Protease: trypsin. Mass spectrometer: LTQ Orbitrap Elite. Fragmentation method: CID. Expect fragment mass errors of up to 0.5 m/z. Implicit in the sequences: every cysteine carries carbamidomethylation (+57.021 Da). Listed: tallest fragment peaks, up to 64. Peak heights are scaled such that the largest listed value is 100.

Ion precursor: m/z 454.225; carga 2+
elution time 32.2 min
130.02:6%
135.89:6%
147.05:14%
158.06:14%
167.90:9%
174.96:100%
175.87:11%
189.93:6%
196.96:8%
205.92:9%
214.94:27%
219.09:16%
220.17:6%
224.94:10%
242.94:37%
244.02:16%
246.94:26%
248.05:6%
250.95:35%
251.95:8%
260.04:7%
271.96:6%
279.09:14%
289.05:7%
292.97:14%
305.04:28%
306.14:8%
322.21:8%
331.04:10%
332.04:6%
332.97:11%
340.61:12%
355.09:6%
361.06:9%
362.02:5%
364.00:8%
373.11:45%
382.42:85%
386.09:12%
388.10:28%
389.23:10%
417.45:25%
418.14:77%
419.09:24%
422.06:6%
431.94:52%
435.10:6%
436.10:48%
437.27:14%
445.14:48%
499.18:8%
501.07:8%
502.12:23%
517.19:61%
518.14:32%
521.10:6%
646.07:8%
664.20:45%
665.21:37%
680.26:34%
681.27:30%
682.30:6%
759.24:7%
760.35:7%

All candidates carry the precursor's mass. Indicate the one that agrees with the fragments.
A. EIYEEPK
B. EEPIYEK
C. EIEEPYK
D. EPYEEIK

Final answer: A, EIYEEPK.

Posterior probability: 99%
Annotation:
147.05 y1
244.02 y2
373.11 y3
502.12 y4
665.21 y5
242.94 b2
664.20 b5
130.02 y1-NH3
355.09 y3-H2O
760.35 y6-H2O
224.94 b2-H2O
388.10 b3-H2O
214.94 a2
445.14 parent-H2O²⁺
135.89 Y immonium
389.23 b3-H2O isotope